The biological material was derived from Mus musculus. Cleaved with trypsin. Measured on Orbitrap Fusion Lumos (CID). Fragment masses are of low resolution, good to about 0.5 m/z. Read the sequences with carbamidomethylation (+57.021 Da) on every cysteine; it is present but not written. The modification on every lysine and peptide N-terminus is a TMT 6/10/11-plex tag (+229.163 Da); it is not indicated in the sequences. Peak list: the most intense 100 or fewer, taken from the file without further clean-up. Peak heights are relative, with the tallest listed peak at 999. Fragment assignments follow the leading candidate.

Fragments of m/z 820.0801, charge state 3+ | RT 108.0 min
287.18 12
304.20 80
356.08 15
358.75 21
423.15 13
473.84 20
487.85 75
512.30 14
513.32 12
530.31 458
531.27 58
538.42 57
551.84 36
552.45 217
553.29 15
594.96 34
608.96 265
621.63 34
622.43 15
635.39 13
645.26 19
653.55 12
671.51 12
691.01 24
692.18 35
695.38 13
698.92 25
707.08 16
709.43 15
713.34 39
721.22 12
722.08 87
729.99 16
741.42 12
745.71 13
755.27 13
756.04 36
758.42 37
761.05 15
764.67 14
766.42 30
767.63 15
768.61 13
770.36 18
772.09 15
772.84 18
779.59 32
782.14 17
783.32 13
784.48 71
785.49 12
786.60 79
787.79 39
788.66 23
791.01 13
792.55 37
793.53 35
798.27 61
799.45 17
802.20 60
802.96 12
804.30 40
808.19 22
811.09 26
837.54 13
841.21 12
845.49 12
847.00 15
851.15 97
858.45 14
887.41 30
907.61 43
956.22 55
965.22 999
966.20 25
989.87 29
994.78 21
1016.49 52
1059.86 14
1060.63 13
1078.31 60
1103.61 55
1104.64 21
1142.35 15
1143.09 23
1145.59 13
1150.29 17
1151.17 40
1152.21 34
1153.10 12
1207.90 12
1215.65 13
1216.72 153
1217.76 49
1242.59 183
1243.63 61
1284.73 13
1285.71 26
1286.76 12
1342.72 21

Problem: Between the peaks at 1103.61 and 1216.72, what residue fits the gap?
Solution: Taking the difference yields 113.11, in agreement with leucine or isoleucine (L/I), residue mass 113.08.

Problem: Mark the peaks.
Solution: 304.20 y2 +ER | 530.31 y4 +PE | 758.42 y6 +LD | 887.41 y7 +E | 1016.49 y8 +E | 1242.59 y10 +PE | 358.75 b2++ +KE | 487.85 b4++ +EE | 1103.61 b5 +E | 552.45 b5++ | 1216.72 b6 +L | 608.96 b6++ | 722.08 b8++ +PE | 786.60 b9++ +E | 851.15 b10++ +E | 907.61 b11++ +L | 965.22 b12++ +D | 1078.31 b14++ +PE | 531.27 y4 iso1 | 1104.64 b5 iso1 | 1217.76 b6 iso1 | 1243.63 y10 iso1

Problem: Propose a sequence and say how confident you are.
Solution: KEEEELPEEELDPEER
Chance of being right: 0.99